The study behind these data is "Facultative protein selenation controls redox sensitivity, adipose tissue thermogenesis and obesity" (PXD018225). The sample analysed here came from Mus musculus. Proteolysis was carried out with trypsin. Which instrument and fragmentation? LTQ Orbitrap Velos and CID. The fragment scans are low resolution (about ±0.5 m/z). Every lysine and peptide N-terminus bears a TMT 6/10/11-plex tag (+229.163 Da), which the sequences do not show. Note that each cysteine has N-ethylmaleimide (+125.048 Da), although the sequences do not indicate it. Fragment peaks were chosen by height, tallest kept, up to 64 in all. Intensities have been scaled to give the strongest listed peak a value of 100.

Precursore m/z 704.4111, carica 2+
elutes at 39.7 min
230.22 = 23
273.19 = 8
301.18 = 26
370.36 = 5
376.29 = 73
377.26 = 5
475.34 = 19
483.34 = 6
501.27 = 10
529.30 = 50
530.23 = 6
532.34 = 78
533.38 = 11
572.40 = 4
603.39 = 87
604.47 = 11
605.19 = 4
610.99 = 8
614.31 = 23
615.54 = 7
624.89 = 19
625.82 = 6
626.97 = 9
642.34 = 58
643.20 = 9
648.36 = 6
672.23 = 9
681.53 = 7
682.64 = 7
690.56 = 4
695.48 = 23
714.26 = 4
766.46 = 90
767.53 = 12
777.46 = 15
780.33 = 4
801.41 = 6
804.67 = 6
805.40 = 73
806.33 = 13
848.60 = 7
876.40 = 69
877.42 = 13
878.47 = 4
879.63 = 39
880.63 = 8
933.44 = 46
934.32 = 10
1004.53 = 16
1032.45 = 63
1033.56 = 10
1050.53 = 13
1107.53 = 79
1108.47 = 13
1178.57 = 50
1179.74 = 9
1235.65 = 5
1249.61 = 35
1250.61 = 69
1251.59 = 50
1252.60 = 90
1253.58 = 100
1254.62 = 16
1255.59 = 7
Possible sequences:
* ACLYAGVK (0.99)
Modifications: only the fixed ones
Elemental formula: C59[13C]8H108N12[15N]2O16S
Calculated mass: 1406.7998 Da
Mass error: +5.6 ppm
Intensity explained: 63%
Bond coverage: 7 of 7
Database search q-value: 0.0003
Measured neutral mass: 1406.808 Da
Residues the ladder does not order: none
Labelled peaks: a1+ at 273.19, b1+ at 301.18, y1+ at 376.29, y1+ isotope at 377.26, y2+ at 475.34, a2+ at 501.27, b2+ at 529.30, b2+ isotope at 530.23, y3+ at 532.34, y3+ isotope at 533.38, y4+ at 603.39, y4+ isotope at 604.47, a3+ at 614.31, b3+ at 642.34, b3+ isotope at 643.20, parent-H2O++ at 695.48, y5+ at 766.46, y5+ isotope at 767.53, b4+ at 805.40, b4+ isotope at 806.33, b5+ at 876.40, b5+ isotope at 877.42, y6+ at 879.63, y6+ isotope at 880.63, b6+ at 933.44, b6+ isotope at 934.32, a7+ at 1004.53, b7+ at 1032.45, b7+ isotope at 1033.56, y7+ at 1107.53, y7+ isotope at 1108.47